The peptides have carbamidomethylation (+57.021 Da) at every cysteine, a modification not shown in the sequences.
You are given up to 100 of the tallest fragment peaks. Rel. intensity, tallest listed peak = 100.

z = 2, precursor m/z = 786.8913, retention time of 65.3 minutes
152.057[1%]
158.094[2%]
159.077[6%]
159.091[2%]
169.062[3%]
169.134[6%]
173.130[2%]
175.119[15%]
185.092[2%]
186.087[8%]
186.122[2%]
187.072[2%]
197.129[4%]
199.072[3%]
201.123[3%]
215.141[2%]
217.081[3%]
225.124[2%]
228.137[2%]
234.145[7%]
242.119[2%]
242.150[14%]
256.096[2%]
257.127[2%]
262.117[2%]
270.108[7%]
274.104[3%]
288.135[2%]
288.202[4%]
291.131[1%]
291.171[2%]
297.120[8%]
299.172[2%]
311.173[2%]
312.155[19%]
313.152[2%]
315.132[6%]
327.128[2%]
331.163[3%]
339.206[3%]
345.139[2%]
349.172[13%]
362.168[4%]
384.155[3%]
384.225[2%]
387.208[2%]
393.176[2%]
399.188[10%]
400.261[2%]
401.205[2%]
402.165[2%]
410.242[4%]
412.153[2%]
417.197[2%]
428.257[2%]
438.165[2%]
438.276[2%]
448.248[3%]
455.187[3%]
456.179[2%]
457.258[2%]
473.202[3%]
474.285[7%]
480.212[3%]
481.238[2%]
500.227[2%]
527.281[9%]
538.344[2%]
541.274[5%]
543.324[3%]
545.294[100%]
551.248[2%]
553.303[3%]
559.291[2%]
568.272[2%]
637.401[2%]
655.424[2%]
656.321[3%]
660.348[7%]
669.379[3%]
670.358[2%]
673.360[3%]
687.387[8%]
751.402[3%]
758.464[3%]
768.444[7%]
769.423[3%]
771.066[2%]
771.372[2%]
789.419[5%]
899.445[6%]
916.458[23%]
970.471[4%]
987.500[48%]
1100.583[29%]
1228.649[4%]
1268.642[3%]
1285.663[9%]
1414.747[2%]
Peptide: ASEGQLAQQDAWIR
Confidence: confident
Next best: none found
PTMs: none; Chemical formula: C67H105N21O23; Theoretical neutral mass: 1571.7692 Da; Precursor error: -0.7 ppm; Source protein: argininosuccinate lyase (argH, Q1LEA9); Species: Cupriavidus metallidurans; Residues whose order the peaks leave open: A1-S2, D10-A11
Peak assignments: 158.094 y1-NH3; 159.077 b2; 159.091 immonium W; 175.119 y1; 270.108 b3-H2O; 274.104 int(SEG); 288.202 y2; 297.120 int(EGQ-H2O); 299.172 int(GQL); 315.132 int(EGQ); 327.128 b4-H2O; 345.139 b4; 455.187 b5-H2O; 456.179 b5-NH3; 457.258 y3-NH3; 473.202 b5; 474.285 y3; 568.272 b6-H2O; 660.348 y5; 771.372 y6-NH3; 899.445 y7-NH3; 916.458 y7; 970.471 y8-NH3; 987.500 y8; 1100.583 y9; 1228.649 y10; 1268.642 y11-NH3; 1285.663 y11

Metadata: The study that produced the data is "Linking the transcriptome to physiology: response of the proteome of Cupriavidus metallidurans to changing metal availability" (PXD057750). Biological source: Cupriavidus metallidurans CH34. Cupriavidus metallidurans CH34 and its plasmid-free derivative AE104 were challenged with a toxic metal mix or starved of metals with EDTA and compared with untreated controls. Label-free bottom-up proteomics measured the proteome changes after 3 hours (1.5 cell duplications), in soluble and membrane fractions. Proteins were digested with trypsin. Fragmentation by HCD; spectra measured on Orbitrap Exploris 480.